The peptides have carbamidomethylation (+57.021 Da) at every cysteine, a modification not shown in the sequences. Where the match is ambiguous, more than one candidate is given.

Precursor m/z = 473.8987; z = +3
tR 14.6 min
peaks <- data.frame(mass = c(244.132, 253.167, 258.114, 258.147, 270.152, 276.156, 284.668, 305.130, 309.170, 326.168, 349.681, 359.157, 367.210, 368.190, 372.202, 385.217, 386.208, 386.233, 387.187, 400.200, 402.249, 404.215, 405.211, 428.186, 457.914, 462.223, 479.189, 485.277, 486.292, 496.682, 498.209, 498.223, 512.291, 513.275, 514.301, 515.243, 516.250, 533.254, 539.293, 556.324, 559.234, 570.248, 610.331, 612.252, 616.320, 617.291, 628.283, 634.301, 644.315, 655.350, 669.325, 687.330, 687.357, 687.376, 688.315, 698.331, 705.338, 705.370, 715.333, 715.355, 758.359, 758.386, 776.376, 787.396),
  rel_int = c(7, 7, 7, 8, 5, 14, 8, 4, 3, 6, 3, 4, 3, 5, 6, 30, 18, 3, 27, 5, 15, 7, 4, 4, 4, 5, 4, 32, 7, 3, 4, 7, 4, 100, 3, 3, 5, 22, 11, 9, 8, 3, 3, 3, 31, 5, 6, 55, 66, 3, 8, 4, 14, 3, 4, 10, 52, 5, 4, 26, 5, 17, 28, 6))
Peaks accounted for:
276.16: y2 +EK
404.22: y3 +Q
533.25: y4 +E
634.30: y5 +T
705.34: y6 +A
776.38: y7 +A
385.22: b3 +IRD
513.28: b4 +Q
644.32: b5 +M
715.36: b6 +A
258.15: y2-H2O
387.19: y3-NH3
515.24: y4-H2O
687.33: y6-H2O
688.32: y6-NH3
758.36: y7-H2O
253.17: b2-NH3
367.21: b3-H2O
368.19: b3-NH3
698.33: b6-NH3
628.28: b11-H2O²⁺
485.28: a4
616.32: a5
687.36: a6
359.16: TEQ internal
Proposed peptides:
1. IRDQMAATEQEK [99%]
PTMs: none
Calculated monoisotopic mass: 1418.6824 Da
Precursor error: -5.7 ppm
Bond coverage: 8 of 11
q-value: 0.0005
Residues whose order the peaks leave open: I1-D3, E11-K12

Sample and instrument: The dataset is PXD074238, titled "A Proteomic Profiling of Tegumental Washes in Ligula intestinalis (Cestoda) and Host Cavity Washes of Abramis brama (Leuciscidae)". Experimental condition: extract: PBS wash with protease inhibitors. Proteins were cut into peptides with trypsin. Instrument = timsTOF Pro.